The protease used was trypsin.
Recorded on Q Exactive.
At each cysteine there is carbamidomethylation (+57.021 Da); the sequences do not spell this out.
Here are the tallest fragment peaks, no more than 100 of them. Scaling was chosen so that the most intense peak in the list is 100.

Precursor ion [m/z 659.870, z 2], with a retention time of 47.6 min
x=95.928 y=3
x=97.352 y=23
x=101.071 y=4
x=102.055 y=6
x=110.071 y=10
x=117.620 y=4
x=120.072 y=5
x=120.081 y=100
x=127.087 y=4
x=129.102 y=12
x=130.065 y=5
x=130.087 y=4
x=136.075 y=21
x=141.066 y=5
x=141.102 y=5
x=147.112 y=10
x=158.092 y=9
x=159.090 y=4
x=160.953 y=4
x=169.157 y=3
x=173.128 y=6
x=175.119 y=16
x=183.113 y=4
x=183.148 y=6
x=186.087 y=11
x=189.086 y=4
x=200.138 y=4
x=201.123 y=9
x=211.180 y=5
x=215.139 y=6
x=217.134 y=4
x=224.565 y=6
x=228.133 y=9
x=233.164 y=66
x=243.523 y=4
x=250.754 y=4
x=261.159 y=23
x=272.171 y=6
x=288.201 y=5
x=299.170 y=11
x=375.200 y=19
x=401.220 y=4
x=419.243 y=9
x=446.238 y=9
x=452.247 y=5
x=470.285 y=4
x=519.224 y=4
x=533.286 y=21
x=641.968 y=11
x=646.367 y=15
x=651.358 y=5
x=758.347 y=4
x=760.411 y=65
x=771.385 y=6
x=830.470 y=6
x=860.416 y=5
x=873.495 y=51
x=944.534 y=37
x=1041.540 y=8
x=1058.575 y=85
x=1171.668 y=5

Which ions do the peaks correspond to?
120.081: F immonium | 158.092: y1-NH3 | 175.119: y1 | 186.087: internal NA | 200.138: internal LN-CO | 228.133: internal LN | 233.164: a2 | 261.159: b2 | 288.201: y2 | 299.170: internal LNA | 375.200: b3 | 419.243: y3 | 446.238: b4 | 533.286: y4 | 646.367: y5 | 651.358: precursor-NH3++ | 760.411: y6 | 873.495: y7 | 944.534: y8 | 1041.540: y9-NH3 | 1058.575: y9 | 1171.668: y10

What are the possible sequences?
1) FLNALNLNMIR (99%)

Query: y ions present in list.
y1, y2, y3, y4, y5, y6, y7, y8, y9 and y10.

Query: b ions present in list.
b2, b3 and b4.

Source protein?
3-hydroxyisobutyryl-CoA hydrolase (HIBCH, A0A8C0SIA0), residues 52 to 62.